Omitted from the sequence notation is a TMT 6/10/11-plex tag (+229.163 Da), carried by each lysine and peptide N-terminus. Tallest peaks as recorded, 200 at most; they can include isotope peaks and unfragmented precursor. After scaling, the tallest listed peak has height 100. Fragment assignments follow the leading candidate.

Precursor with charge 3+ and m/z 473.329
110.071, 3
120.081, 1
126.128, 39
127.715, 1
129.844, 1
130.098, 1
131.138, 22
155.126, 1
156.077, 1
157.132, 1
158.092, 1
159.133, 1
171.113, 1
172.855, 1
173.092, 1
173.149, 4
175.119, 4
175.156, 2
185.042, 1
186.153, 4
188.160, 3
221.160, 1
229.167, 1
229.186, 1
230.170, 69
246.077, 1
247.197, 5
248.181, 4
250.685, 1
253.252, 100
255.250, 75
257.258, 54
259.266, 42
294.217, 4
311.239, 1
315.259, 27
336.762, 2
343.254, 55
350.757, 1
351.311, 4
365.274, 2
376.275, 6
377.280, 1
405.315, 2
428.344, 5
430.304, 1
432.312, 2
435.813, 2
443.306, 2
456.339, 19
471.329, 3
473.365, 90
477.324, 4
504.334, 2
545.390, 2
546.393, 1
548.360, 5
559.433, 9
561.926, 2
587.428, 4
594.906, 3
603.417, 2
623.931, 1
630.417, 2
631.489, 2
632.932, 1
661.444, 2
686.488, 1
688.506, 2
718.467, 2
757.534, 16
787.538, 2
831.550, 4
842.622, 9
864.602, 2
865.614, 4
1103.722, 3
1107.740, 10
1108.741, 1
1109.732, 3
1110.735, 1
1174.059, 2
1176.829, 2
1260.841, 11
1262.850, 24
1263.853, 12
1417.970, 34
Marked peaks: 126.13: reporter | 131.14: reporter | 230.17: whole tag | 294.22: b1^2 | 350.76: b2^2 | 376.28: y1 | 377.28: y1+i | 435.81: b4^2 | 471.33: b5^2 | 477.32: y2 | 548.36: y3 | 559.43: a1 | 587.43: b1 | 661.44: y4 | 718.47: y5 | 757.53: b3 | 831.55: y6 | 1417.97: precursor
Match: KLGIATK, probability 90%
Modified residues: only the fixed ones; Molecular formula: C57[13C]12H123N12[15N]3O15; Calculated mass: 1416.9637 Da; Share of listed intensity explained: 26%; Backbone bonds with an ion: 6 of 6; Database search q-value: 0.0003; Protein's organism: Pisum sativum; Observed mass: 1416.965 Da; Order not shown by the fragments: none

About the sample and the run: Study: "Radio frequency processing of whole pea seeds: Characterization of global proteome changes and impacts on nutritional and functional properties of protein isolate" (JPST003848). Sampled organism(s): Lathyrus oleraceus subsp. oleraceus. Recorded for this sample: material: seed protein isolate. The digest was prepared with trypsin. The instrument in this experiment was Q Exactive.